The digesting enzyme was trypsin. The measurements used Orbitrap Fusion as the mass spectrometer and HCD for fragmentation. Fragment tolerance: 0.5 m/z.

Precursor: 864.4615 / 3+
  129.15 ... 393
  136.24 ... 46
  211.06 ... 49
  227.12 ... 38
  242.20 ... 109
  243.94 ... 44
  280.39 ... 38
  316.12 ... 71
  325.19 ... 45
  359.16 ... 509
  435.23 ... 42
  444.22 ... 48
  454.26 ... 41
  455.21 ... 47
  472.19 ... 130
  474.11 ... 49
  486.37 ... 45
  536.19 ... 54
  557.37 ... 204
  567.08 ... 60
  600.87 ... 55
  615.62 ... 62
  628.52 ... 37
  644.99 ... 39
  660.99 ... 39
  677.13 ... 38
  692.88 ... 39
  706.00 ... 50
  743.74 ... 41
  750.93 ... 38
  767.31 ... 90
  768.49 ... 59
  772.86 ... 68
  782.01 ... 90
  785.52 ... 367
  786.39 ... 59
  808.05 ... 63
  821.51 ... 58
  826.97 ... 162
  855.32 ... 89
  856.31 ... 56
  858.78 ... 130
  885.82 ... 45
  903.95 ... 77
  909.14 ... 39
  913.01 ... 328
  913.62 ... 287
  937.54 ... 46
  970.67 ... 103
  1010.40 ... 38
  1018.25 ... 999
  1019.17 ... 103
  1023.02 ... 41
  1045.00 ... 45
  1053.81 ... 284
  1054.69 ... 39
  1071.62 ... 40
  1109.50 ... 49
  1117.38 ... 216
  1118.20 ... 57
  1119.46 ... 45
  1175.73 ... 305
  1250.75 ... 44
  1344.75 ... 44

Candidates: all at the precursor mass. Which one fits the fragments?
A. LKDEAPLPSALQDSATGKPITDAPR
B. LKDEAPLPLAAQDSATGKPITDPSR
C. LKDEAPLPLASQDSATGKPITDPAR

Candidate B.

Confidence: high, 99%
Labelled peaks:
  359.16 y3
  785.52 y7
  913.62 y8
  970.67 y9
  1071.62 y10
  808.05 y16(2+)
  913.01 y18(2+)
  1018.25 y20(2+)
  1053.81 y21(2+)
  1175.73 y23(2+)
  826.97 y24(3+)
  242.20 b2
  486.37 b4
  557.37 b5
  767.31 b7
  1117.38 b22(2+)
  858.78 parent-H2O(3+)
  786.39 y7 isotope